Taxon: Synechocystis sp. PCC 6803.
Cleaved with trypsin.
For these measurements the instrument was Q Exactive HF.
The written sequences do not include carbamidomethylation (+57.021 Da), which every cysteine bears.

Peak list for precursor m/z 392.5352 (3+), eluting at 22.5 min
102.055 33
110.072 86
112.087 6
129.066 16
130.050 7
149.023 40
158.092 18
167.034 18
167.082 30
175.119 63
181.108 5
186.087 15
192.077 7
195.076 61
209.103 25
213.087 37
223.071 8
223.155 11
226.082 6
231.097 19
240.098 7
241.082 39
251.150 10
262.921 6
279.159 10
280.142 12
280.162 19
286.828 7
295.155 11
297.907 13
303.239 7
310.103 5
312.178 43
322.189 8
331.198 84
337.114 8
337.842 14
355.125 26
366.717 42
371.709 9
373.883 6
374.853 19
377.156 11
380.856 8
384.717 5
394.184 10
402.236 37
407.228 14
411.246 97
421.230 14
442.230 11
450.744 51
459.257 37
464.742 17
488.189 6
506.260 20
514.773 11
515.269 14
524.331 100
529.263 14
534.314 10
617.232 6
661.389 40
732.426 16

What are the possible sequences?
EENAAHIVHR, high, 99%

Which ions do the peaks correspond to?
175.12 y1 | 312.18 y2 | 411.25 y3 | 524.33 y4 | 661.39 y5 | 331.20 y5^2+ | 732.43 y6 | 366.72 y6^2+ | 402.24 y7^2+ | 459.26 y8^2+ | 158.09 y1-NH3 | 295.16 y2-NH3 | 450.74 y8-NH3^2+ | 514.77 y9-H2O^2+ | 515.27 y9-NH3^2+ | 241.08 b2-H2O | 355.13 b3-H2O | 102.06 a1 | 231.10 a2 | 181.11 int(AH-CO) | 186.09 int(NA) | 209.10 int(AH) | 223.16 int(HI-CO) | 251.15 int(HI) | 280.14 int(AAH) | 322.19 int(AHI) | 394.18 int(NAAH) | 110.07 immonium H | 112.09 immonium R-NH3

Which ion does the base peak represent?
Identity of m/z 524.331: y4 - the last 4 residues (IVHR), charge 1+.

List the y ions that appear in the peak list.
y1, y2, y3, y4, y5, y6, y7 and y8.